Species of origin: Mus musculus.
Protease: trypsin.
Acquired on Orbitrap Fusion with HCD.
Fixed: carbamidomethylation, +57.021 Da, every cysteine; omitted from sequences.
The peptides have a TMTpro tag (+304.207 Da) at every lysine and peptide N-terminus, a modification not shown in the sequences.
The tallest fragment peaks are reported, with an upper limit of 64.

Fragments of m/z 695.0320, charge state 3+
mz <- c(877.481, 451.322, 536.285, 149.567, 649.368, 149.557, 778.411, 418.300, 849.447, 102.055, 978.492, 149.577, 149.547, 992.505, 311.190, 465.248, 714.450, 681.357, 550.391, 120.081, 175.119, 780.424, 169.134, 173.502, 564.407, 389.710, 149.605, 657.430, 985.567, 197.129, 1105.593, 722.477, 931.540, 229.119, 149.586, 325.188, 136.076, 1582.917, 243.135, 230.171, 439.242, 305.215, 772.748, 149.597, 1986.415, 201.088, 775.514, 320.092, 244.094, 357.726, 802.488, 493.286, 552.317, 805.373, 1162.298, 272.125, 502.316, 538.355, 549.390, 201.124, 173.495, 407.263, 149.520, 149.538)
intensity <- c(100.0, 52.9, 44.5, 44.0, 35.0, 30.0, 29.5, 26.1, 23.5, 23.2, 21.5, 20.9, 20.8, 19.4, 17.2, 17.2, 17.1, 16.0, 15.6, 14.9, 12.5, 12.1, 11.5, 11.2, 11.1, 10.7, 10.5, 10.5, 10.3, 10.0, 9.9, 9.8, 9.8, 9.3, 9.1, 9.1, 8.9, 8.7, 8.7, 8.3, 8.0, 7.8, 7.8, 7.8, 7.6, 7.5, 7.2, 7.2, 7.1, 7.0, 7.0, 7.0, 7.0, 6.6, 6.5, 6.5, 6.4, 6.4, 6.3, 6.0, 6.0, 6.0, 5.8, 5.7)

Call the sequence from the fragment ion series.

The precursor at m/z 695.0320 with charge 3+ has a neutral mass of 2082.074 Da.

In the y series, reading runs from the C-terminus and begins at water plus a proton (19.018):
y1 175.119: +156.101 = R
y? 552.317: +377.198 = an unassigned stretch
y? 681.357: +129.040 = E
y? 780.424: +99.067 = V
y? 877.481: +97.057 = P
y? 992.505: +115.024 = D
y? 1105.593: +113.088 = L/I
Step from the final y ion to the whole peptide (MH+): 977.49 = an unassigned stretch

The b ladder begins at 1.007 (a proton) and is read from the N-terminus:
b1 465.248: +464.241 = C(+57.02) with the terminal +304.21
b2 536.285: +71.037 = A
b3 649.368: +113.083 = L/I
b4 778.411: +129.043 = E
b5 849.447: +71.036 = A
b6 978.492: +129.045 = E

What the steps support is CALEAELDPVE[377.198]R; they leave the rest open. Leu and Ile weigh the same, so both are written L.

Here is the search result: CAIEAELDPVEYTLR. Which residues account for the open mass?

The gap of 377.198 is YTL, calculated 377.195.
The whole peptide comes to 2082.063 Da, against 2082.074 measured.

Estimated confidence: 99%
Fragment annotation:
175.119  y1
552.317  y4
681.357  y5
780.424  y6
877.481  y7
439.242  y7++
992.505  y8
1105.593  y9
465.248  b1
536.285  b2
649.368  b3
778.411  b4
849.447  b5
978.492  b6
102.055  imm E
136.076  imm Y
305.215  tag ion